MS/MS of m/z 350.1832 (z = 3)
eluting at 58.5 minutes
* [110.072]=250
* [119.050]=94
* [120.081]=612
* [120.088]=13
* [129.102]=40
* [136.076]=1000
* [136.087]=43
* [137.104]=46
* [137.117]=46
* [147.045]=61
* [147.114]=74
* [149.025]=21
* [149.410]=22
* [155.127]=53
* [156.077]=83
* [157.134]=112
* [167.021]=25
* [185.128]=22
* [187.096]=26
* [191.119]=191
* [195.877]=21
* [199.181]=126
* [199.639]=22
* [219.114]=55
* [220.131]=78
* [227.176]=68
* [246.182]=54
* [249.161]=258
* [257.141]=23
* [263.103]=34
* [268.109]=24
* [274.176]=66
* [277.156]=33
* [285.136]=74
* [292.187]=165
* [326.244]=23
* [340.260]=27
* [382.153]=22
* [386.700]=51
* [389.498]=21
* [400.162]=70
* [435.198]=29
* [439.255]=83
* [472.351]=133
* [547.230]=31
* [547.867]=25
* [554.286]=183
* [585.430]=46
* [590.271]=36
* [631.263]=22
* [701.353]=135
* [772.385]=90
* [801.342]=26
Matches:
1) YIAFDFHK[Label:13C(6)15N(2)], 99%
Calculated monoisotopic mass: 1047.5269 Da
Share of listed intensity explained: 75%
Cleavages seen: 6 of 7
Protein: Phosphatidylinositol-3-phosphatase SAC1 (SACM1L, Q9NTJ5)
Location: 335-342
Neutral mass: 1047.528 Da
Identified fragments: 136.08 -> immonium Y, 120.08 -> immonium F, 249.16 -> a_2, 110.07 -> immonium H, 191.12 -> int(AF-CO), 554.29 -> y_4, 292.19 -> y_2, 701.35 -> y_5, 157.13 -> int(IA-CO), 772.39 -> y_6, 439.26 -> y_3, 220.13 -> y_3^2+, 285.14 -> int(FH), 400.16 -> int(DFH), 274.18 -> y_2-H2O, 219.11 -> int(AF), 155.13 -> y_1, 386.70 -> y_6^2+, 137.12 -> y_1-H2O, 263.10 -> int(FD), 277.16 -> b_2, 547.23 -> int(FDFH), 257.14 -> int(FH-CO), 185.13 -> int(IA)

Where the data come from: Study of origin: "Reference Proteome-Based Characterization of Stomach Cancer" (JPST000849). organism=Homo sapiens. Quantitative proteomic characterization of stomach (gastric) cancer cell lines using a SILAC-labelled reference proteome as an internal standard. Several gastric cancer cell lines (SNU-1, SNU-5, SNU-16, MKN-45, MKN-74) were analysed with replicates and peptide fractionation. Experimental condition: strain: SNU-16; material: cells; health: stomach cancer; fraction: fraction 6. Cleaved with trypsin. Instrument used: Q Exactive. Fragmentation used: HCD.